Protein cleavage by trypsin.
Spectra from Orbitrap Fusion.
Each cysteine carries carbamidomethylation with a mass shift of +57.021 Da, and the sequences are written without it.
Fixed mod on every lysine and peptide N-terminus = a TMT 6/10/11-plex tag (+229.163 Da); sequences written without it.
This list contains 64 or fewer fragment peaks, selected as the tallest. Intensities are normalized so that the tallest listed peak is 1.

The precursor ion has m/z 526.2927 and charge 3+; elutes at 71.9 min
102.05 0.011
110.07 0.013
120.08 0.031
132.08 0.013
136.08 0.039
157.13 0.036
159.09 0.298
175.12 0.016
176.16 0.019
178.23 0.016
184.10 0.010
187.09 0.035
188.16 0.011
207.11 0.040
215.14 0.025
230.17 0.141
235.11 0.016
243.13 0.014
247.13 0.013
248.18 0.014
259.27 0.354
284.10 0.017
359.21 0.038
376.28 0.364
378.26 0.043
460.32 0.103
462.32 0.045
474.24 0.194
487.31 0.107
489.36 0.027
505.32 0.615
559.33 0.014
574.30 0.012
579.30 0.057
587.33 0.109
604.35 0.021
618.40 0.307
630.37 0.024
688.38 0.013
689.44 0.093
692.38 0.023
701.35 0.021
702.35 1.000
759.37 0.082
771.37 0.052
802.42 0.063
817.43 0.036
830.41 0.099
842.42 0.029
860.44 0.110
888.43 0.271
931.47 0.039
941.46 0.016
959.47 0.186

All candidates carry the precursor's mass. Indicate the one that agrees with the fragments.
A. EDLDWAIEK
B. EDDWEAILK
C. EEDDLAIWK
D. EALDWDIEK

Which one? A, EDLDWAIEK. b and y ions matched in the spectrum: 10 for A, 4 for B, 2 for C and 5 for D.

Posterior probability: 0.99
Identified fragments: imm E (102.05), imm W (159.09), int IE-CO (215.14), cleaved tag (230.17), int IE (243.13), b1 (359.21), y1 (376.28), b2 (474.24), y2-H2O (487.31), y2 (505.32), a3 (559.33), b3 (587.33), y3 (618.40), y4 (689.44), b4 (702.35), a5 (860.44), b5 (888.43), a6 (931.47), b6-H2O (941.46), b6 (959.47)